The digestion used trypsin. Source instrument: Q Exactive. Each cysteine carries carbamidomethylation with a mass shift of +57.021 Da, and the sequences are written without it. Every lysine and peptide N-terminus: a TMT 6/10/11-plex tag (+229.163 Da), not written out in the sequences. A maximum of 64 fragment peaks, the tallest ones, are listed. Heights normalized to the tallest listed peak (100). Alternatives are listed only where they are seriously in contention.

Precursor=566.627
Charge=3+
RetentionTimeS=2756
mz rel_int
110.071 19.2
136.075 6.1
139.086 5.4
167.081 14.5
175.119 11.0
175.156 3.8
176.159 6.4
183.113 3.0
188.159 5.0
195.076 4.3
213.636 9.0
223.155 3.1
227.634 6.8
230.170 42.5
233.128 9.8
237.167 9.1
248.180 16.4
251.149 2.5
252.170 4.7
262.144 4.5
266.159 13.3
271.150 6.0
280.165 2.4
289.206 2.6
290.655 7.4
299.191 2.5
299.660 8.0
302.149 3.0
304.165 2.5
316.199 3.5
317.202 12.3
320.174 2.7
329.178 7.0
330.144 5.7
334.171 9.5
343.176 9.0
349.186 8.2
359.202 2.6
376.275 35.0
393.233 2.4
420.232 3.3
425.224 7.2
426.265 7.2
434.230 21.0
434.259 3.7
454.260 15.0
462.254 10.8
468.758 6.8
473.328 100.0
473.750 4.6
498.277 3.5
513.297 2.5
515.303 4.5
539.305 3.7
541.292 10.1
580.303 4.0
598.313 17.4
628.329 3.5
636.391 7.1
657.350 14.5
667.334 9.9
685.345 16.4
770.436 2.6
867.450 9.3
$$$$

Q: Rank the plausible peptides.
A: SHSGSIS[Phospho]PYPK
Probability: 98%

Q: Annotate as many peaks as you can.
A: 376.275 is y1+, 473.328 is y2+, 237.167 is y2++, 636.391 is y3+, 317.202 is b1+, 454.260 is b2+, 227.634 is b2++, 541.292 is b3+, 271.150 is b3++, 598.313 is b4+, 299.660 is b4++, 685.345 is b5+, 343.176 is b5++, 262.144 is b3-H2O++, 580.303 is b4-H2O+, 290.655 is b4-H2O++, 667.334 is b5-H2O+, 334.171 is b5-H2O++, 867.450 is b7-H3PO4+, 434.230 is b7-H3PO4++, 289.206 is a1+, 426.265 is a2+, 513.297 is a3+, 657.350 is a5+, 110.071 is imm. H, 136.075 is imm. Y, 230.170 is cleaved tag

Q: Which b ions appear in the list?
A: b1, b2, b3, b4 and b5.

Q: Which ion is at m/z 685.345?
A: At m/z 685.345: b5+, corresponding to the first 5 residues (SHSGS), charge 1+.

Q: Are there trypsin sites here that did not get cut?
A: No.